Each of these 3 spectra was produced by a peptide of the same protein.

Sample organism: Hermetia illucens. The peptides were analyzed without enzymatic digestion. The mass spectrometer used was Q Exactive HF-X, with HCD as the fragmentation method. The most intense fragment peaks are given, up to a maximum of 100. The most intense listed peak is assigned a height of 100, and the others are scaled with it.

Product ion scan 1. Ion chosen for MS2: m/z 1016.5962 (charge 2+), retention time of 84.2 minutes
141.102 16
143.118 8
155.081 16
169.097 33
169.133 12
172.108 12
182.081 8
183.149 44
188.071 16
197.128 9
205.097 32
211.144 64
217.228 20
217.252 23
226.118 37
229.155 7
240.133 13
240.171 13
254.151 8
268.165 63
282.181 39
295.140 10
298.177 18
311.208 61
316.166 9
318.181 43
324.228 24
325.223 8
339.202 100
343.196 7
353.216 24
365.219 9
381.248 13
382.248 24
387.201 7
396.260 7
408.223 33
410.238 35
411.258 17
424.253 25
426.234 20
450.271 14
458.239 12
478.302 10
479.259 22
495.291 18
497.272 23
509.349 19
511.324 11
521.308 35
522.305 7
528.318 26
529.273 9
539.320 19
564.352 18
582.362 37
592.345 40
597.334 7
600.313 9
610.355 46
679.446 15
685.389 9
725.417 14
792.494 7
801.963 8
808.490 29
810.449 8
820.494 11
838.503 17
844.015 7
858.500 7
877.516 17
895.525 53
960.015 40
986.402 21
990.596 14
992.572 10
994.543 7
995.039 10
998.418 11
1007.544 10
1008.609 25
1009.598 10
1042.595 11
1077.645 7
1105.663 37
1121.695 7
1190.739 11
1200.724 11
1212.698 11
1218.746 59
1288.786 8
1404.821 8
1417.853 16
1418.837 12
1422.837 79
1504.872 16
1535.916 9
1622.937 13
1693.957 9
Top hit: APGLASLPLGLKGLESPLLW, probability 99%
Marked peaks:
- b4, 339.20
- y13, 1422.84
- int PGL, 268.17
- a4, 311.21
- y17-NH3++, 895.53
- b7, 610.36
- y2, 318.18
- b7-H2O, 592.35
- a7, 582.36
- b3, 226.12
- b5, 410.24
- b2, 169.10
- y1, 205.10
- y4, 528.32
- int LPL, 324.23
- b6, 497.27
- b6-H2O, 479.26
- int PGLAS, 426.23
- int PGLASL, 539.32
- int SLP, 298.18
- y16-H2O++, 838.50
- b10, 877.52
- int SLPL, 411.26
- a2, 141.10
- b15, 1417.85
- b16, 1504.87
- b11, 990.60
- y15, 1622.94
- int LPLG, 381.25
- y9, 1042.60
- y11, 1212.70
- b9, 820.49
- y14, 1535.92
- y13-H2O, 1404.82
- b14, 1288.79
- y5-H2O, 597.33
- a9, 792.49

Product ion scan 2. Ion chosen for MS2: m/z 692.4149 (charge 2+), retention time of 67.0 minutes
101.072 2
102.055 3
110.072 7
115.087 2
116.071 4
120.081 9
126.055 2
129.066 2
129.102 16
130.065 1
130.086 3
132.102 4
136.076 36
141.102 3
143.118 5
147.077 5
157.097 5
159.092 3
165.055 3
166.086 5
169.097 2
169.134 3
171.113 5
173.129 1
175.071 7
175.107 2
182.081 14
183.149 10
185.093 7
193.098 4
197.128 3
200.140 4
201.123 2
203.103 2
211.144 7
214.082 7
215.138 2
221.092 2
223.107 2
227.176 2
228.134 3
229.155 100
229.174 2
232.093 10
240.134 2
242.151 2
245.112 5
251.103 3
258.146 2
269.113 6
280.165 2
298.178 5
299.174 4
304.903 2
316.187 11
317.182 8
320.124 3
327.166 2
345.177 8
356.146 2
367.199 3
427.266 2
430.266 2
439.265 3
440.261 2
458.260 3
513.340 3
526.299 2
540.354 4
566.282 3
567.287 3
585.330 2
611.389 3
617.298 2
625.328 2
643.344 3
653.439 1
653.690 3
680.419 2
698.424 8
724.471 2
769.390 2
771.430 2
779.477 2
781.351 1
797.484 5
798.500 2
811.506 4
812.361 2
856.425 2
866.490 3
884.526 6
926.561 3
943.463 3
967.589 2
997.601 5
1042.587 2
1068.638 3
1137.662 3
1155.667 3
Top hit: SSGLLGQKLIASPL, probability 99%
Marked peaks:
- y2, 229.16
- y3, 316.19
- b3, 232.09
- a4, 317.18
- b4, 345.18
- b3-H2O, 214.08
- y2-H2O, 211.14
- b2, 175.07
- b9, 884.53
- y3-H2O, 298.18
- b10, 997.60
- a2, 147.08
- int LGQ, 299.17
- y1, 132.10
- b5, 458.26
- b12-H2O, 1137.66
- y9, 926.56
- b12, 1155.67
- b11, 1068.64
- b7, 643.34
- a5, 430.27
- int SGL-H2O, 240.13
- b4-H2O, 327.17
- int LGQK, 427.27
- b7-H2O, 625.33
- b8, 771.43
- int SGL, 258.15
- immonium Q, 101.07

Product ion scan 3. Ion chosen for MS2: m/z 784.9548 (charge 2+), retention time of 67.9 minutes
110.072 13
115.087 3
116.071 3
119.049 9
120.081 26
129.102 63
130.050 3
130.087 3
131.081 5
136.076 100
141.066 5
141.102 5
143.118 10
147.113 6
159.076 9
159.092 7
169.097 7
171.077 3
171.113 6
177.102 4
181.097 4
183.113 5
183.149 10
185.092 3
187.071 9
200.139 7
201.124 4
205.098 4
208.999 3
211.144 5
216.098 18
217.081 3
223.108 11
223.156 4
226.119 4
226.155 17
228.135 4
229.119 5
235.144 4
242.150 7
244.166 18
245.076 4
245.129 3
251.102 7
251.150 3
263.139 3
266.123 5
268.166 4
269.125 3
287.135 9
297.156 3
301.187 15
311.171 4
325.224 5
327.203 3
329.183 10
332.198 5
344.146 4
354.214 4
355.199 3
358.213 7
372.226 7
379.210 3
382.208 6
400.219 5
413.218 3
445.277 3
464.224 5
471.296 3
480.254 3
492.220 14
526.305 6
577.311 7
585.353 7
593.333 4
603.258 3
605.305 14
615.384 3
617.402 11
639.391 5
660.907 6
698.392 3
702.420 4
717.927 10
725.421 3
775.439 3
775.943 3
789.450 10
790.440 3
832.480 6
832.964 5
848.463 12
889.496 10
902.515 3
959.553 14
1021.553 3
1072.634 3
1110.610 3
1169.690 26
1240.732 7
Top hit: SAGIAPLGLSSGLLGQK, probability 99%
Marked peaks:
- y1-H2O, 129.10
- y12, 1169.69
- b3, 216.10
- a4, 301.19
- y10, 959.55
- b4, 329.18
- y8, 789.45
- b2, 159.08
- y13, 1240.73
- a5, 372.23
- int AGI, 242.15
- y12++, 585.35
- b5-H2O, 382.21
- y1, 147.11
- b2-H2O, 141.07
- b5, 400.22
- a2, 131.08
- y3, 332.20
- b4-H2O, 311.17
- y7, 702.42
- int PLG, 268.17
- prec-H2O++, 775.94
- y4, 445.28
- y1-NH3, 130.09
- y11, 1072.63
- y6, 615.38

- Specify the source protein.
  Uncharacterized protein (HERILL_LOCUS4004, A0A7R8YPQ0).

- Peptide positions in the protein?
  SAGIAPLGLSSGLLGQK (163-179), SSGLLGQKLIASPL (172-185), APGLASLPLGLKGLESPLLW (206-225).

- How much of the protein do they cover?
  Coverage by residue: 43 of 229 (19%).